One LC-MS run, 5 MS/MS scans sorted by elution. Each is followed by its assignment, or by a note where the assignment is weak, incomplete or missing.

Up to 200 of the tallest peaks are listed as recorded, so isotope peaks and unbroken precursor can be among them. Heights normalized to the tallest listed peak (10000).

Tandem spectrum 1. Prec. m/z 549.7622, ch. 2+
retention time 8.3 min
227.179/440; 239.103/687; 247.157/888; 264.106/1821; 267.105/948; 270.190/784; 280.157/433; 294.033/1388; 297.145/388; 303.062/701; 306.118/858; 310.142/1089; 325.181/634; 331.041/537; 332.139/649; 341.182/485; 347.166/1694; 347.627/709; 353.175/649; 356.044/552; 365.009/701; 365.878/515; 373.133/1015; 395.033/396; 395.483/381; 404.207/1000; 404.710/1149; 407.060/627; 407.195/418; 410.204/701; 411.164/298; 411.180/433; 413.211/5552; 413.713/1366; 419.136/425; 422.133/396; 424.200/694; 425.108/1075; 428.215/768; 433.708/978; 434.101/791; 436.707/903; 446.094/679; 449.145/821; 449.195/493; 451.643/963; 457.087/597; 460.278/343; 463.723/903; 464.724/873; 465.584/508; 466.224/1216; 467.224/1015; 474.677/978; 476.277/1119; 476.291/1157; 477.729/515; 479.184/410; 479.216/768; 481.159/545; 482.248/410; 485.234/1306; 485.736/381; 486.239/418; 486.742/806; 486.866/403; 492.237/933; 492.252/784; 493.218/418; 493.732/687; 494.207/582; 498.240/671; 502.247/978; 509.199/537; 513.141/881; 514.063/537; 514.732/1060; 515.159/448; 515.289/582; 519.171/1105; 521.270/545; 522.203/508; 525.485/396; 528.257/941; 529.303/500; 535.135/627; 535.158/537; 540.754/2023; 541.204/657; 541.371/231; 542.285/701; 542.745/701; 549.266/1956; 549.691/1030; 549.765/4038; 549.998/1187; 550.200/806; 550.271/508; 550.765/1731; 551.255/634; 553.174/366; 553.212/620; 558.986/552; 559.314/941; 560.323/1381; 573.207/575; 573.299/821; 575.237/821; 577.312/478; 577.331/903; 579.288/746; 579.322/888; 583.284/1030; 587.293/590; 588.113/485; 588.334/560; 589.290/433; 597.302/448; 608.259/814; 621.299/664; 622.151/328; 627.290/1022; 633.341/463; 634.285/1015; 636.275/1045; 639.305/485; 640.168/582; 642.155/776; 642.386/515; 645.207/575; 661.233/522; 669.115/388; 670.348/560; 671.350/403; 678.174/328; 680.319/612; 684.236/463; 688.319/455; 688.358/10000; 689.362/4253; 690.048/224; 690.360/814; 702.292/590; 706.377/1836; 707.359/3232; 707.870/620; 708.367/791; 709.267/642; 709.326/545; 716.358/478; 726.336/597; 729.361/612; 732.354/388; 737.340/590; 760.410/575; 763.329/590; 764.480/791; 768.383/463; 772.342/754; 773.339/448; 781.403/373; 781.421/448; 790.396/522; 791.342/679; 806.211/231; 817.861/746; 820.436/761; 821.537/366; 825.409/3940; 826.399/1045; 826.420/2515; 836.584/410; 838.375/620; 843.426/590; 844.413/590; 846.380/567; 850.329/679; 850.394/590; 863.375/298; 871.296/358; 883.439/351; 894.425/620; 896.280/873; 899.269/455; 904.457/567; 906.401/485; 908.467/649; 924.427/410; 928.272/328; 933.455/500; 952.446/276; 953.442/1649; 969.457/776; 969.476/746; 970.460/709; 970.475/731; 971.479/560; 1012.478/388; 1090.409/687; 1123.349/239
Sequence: unknown
Precursor neutral mass: 1097.510 Da

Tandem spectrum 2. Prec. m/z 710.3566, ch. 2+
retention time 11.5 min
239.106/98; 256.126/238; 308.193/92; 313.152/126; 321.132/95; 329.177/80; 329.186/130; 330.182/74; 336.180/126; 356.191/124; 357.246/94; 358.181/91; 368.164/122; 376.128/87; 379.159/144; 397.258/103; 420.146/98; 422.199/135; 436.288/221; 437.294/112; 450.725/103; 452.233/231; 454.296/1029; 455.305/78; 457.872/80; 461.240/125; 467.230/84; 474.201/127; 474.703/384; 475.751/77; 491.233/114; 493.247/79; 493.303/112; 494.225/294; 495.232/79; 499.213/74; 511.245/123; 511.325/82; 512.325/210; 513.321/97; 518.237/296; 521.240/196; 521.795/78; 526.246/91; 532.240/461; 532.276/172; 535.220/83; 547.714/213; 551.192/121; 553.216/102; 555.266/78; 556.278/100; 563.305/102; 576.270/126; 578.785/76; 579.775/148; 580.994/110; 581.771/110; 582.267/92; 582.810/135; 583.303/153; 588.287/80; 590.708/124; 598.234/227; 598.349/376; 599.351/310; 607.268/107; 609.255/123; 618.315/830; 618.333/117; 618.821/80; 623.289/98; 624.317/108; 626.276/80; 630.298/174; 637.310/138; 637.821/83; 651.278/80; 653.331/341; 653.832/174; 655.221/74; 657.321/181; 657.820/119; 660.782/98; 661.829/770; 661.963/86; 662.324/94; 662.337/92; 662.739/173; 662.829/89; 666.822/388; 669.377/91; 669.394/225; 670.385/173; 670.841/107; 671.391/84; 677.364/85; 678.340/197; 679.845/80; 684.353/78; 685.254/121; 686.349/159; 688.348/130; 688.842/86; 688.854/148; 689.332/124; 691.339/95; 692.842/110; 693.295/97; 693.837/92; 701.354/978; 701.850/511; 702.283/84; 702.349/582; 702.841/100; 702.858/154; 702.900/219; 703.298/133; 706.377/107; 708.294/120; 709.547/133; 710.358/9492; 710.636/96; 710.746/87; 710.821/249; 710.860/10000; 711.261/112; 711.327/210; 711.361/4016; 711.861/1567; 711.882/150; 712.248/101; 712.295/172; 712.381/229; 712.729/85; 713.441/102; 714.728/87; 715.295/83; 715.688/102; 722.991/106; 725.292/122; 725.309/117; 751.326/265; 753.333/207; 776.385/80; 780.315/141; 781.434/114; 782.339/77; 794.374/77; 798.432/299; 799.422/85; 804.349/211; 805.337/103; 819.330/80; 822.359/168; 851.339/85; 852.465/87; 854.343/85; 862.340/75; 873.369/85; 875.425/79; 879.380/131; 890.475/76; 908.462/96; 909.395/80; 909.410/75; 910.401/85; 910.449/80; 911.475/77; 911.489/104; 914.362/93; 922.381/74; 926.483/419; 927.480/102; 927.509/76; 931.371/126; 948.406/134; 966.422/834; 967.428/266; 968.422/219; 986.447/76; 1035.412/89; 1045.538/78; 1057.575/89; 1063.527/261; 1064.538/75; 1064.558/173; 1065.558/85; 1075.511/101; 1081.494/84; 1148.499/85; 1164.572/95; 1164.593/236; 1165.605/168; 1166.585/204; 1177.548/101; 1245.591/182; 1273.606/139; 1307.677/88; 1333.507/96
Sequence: PSATHQEASGPPLK
Confidence in the match: almost certain, 99%
Alternative assignments: -
Mods: none
Elemental formula: C61H98N18O21
Bond coverage: 12 of 13
Precursor neutral mass: 1418.699 Da
Stretches of unproven order: P12-L13
Peak annotations:
y3+ 357.246
y4+ 454.296
y5+ 511.325
y6+ 598.349
y7+ 669.394
y8+ 798.432
y9+ 926.483
y10+ 1063.527
y10++ 532.276
y11+ 1164.593
y11++ 582.810
y12++ 618.315
y13++ 661.829
b3+ 256.126
b5+ 494.225
b7+ 751.326
b8+ 822.359
b9+ 909.395
b10+ 966.422
b11++ 532.240
b13+ 1273.606
b13++ 637.310
y4-H2O+ 436.288
y9-H2O+ 908.462
y10-H2O+ 1045.538
y13-NH3++ 653.331
b8-H2O+ 804.349
b8-NH3+ 805.337
b10-H2O+ 948.406
b10-H2O++ 474.703
a8+ 794.374
p-H2O++ 701.354
p++ 710.358
internal PPL 308.193
y4-H2O+ iso1 437.294
b5+ iso1 495.232
y12++ iso1 618.821
y13-NH3++ iso1 653.832
y13++ iso1 662.337
p-H2O++ iso1 701.850
p-H2O++ iso2 702.349
b9+ iso1 910.401
y9+ iso1 927.480
b10+ iso1 967.428
y10+ iso1 1064.538
y11+ iso1 1165.605

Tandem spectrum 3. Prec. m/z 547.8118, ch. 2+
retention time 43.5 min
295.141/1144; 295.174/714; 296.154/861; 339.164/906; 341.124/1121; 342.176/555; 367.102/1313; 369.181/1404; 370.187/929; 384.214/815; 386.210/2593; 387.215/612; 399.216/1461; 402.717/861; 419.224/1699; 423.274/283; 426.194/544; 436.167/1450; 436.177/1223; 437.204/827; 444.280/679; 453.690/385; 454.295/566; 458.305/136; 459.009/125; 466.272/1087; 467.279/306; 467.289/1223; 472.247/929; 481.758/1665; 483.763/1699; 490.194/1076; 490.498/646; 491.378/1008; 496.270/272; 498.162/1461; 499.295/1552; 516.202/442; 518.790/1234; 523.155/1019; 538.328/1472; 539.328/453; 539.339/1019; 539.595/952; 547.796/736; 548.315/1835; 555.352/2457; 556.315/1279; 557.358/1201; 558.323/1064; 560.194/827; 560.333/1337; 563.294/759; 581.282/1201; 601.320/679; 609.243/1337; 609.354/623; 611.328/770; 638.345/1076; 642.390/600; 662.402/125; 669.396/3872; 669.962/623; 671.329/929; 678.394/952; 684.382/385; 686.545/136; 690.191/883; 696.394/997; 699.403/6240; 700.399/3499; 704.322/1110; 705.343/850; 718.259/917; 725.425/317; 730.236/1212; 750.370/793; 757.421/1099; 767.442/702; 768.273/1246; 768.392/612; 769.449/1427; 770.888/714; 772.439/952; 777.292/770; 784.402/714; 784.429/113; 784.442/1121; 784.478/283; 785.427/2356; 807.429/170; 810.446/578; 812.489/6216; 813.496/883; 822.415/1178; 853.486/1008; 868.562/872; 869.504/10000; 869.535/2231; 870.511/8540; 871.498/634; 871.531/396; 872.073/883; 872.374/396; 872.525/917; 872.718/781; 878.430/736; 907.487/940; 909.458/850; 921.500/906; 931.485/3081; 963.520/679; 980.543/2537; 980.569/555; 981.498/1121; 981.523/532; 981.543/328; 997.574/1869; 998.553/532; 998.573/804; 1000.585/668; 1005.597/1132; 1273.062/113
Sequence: PQGLGSPGLIR
Confidence in the match: almost certain, 99%
Alternative assignments: -
Mods: none
Elemental formula: C48H83N15O14
Bond coverage: 8 of 10
Precursor neutral mass: 1093.609 Da
Stretches of unproven order: G8-L9, I10-R11
Peak annotations:
y4+ 458.305
y5+ 555.352
y6+ 642.390
y7+ 699.403
y8+ 812.489
y9+ 869.535
y10+ 997.574
y10++ 499.295
b9+ 807.429
y5-NH3+ 538.328
y10-NH3+ 980.543
y5-NH3+ iso1 539.328
y8+ iso1 813.496
y10+ iso1 998.573

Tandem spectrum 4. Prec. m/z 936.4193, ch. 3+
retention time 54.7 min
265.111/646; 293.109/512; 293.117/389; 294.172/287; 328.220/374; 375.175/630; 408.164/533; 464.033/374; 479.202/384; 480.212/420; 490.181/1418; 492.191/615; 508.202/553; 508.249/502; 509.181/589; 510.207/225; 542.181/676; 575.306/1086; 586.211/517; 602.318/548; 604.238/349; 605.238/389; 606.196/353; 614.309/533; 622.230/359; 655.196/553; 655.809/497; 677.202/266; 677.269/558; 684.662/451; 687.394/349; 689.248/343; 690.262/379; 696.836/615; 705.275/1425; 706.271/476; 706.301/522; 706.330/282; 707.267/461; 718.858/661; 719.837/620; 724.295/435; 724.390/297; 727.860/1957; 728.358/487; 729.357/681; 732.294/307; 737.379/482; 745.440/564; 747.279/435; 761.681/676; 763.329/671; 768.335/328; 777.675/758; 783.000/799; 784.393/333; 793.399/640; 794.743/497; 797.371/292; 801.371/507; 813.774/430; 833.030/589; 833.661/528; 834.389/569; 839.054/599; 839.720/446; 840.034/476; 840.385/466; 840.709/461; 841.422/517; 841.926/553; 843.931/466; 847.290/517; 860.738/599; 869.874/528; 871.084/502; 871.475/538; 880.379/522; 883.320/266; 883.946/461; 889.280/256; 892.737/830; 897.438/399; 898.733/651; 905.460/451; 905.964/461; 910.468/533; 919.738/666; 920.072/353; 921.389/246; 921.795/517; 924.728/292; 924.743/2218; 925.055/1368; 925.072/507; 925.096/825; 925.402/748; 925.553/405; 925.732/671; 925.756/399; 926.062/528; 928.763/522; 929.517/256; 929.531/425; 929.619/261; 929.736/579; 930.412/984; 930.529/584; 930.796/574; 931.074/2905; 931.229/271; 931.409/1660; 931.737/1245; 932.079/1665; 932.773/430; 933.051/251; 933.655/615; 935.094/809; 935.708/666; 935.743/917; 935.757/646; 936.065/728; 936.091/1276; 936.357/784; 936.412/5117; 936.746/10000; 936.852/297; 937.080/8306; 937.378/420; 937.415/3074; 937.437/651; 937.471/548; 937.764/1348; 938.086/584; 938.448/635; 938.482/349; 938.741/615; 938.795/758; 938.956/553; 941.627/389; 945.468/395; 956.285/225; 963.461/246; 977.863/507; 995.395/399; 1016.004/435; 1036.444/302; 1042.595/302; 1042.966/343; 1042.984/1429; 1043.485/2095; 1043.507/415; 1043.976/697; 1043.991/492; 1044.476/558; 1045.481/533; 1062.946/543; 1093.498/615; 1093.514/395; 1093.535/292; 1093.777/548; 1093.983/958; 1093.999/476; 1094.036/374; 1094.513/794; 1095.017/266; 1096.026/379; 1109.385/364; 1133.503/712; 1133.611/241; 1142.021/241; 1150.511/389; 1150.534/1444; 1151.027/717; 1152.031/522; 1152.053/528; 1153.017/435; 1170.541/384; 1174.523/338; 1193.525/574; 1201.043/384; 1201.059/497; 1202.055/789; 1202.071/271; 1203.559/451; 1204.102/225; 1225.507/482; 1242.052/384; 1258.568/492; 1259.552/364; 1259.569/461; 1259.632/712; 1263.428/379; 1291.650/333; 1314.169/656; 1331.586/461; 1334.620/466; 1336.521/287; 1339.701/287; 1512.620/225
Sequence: EYNTNTC(+57.02)DQNLNHC(+57.02)LELIEQ(+0.98)VAK
Confidence in the match: less likely, 25%
Alternative assignments: EYNTNTC(+57.02)DQNLN(+0.98)HC(+57.02)LELIEQVAK [less likely, 25%]; EYNTNTC(+57.02)DQN(+0.98)LNHC(+57.02)LELIEQVAK [less likely, 10%]
Positional isomers that this scan does not fully resolve.
Precursor neutral mass: 2806.236 Da
Peak annotations (first sequence):
y5+ 575.306
y8+ 930.529
y10++ 602.318
y12++ 727.860
y14++ 841.422
y15++ 905.460
y17++ 1042.984
y18++ 1093.498
y19++ 1150.534
y20++ 1201.059
y21+++ 839.054
b2+ 293.109
b4+ 508.202
b7+ 883.320
y12-H2O++ 718.858
y19-NH3++ 1142.021
b5-H2O+ 604.238
b6-H2O+ 705.275
b9-NH3+ 1109.385
b11-NH3+ 1336.521
b16-NH3++ 995.395
p-H2O+++ 930.412
y12++ iso1 728.358
y14++ iso1 841.926
y15++ iso1 905.964
y17++ iso1 1043.485
y17++ iso2 1043.991
y19++ iso1 1151.027

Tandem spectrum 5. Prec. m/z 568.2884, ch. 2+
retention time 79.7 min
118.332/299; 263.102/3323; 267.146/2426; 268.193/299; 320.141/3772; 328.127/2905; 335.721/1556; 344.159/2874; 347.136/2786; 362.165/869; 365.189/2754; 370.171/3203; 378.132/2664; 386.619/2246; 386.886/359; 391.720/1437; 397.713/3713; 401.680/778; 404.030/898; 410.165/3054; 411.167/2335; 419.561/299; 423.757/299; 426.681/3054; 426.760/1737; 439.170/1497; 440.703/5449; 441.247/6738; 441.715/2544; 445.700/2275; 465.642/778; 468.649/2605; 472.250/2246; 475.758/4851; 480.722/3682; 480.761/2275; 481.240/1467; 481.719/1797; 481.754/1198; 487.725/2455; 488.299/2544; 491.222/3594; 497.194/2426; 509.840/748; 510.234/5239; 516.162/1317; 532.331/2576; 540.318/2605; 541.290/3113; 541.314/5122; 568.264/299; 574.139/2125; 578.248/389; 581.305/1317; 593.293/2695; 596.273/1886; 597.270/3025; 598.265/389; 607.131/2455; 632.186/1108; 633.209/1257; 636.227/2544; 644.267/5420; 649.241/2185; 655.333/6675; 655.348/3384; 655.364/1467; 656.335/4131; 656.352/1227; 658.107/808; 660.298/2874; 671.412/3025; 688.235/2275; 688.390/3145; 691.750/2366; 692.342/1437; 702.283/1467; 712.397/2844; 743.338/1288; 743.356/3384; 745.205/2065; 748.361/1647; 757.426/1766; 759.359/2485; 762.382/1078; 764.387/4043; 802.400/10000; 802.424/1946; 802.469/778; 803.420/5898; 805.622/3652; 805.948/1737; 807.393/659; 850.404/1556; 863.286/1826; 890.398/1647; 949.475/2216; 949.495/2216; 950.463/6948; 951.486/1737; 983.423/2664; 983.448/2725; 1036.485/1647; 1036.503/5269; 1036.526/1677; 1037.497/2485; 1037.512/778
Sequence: VSFFDVFFK
Confidence in the match: more likely than not, 75%
Alternative assignments: -
Precursor neutral mass: 1134.562 Da
Peak annotations:
y3+ 441.247
y4+ 540.318
y5+ 655.348
y6+ 802.424
y7+ 949.475
y8+ 1036.503
b4+ 481.240
b5+ 596.273
b5-H2O+ 578.248
y5+ iso1 656.352
y8+ iso1 1037.512

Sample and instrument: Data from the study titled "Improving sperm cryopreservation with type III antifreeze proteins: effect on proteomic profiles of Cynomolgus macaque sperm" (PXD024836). The study asks how antifreeze protein III (AFP III) protects cynomolgus macaque sperm during cryopreservation. Sperm proteomes of three groups were compared: fresh sperm, sperm frozen-thawed without AFP III, and sperm frozen-thawed with 0.1 µg/ml AFP III. Experimental condition: organism: Macaca fascicularis; material: sperm. Peptides were generated by digestion with trypsin. Instrument: timsTOF Pro.